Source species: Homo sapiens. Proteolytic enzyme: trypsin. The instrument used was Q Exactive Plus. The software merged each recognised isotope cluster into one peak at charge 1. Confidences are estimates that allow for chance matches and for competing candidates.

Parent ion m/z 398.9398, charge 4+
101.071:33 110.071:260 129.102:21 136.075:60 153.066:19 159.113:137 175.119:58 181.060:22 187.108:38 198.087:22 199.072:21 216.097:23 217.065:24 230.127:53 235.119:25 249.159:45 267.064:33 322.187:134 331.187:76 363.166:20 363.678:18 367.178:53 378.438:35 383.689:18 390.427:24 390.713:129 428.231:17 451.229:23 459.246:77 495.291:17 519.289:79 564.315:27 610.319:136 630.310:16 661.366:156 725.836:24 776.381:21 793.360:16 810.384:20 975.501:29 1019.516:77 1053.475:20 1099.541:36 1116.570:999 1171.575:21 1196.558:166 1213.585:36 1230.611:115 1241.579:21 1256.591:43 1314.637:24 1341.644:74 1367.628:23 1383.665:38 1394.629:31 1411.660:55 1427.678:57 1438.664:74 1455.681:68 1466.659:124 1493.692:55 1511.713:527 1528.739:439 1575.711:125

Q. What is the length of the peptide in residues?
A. 13 residues.

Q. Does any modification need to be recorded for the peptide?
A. Yes. To report: oxidation on M1.

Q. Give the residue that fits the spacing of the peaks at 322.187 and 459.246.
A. Observed difference: 137.059. Matching residue: histidine (H). Residue mass: 137.059.

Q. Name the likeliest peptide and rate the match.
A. M(+15.99)NTNPSRGPYHFR, probability 0.99

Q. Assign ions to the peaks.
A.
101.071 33 unassigned
110.071 260 immonium H
129.102 21 unassigned
136.075 60 immonium Y
153.066 19 unassigned
159.113 137 unassigned
175.119 58 y1
181.060 22 unassigned
187.108 38 unassigned
198.087 22 b2-CH4SO
199.072 21 unassigned
216.097 23 unassigned
217.065 24 unassigned
230.127 53 y3 2+
235.119 25 unassigned
249.159 45 unassigned
267.064 33 unassigned
322.187 134 y2
331.187 76 unassigned
363.166 20 unassigned
363.678 18 unassigned
367.178 53 unassigned
378.438 35 unassigned
383.689 18 unassigned
390.427 24 unassigned
390.713 129 unassigned
428.231 17 unassigned
451.229 23 unassigned
459.246 77 y3
495.291 17 unassigned
519.289 79 unassigned
564.315 27 unassigned
610.319 136 unassigned
630.310 16 unassigned
661.366 156 unassigned
725.836 24 unassigned
776.381 21 y6
793.360 16 unassigned
810.384 20 b8-CH4SO
975.501 29 unassigned
1019.516 77 y8
1053.475 20 unassigned
1099.541 36 y9-NH3
1116.570 999 y9
1171.575 21 unassigned
1196.558 166 unassigned
1213.585 36 y10-NH3
1230.611 115 y10
1241.579 21 unassigned
1256.591 43 unassigned
1314.637 24 y11-NH3
1341.644 74 unassigned
1367.628 23 unassigned
1383.665 38 unassigned
1394.629 31 unassigned
1411.660 55 unassigned
1427.678 57 unassigned
1438.664 74 unassigned
1455.681 68 unassigned
1466.659 124 unassigned
1493.692 55 unassigned
1511.713 527 unassigned
1528.739 439 unassigned
1575.711 125 unassigned

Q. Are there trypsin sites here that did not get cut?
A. 1; cleavage was missed after R7.

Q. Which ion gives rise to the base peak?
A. The peak at m/z 1116.570 is assigned to y9, which represents the last 9 residues (PSRGPYHFR), charge 1+.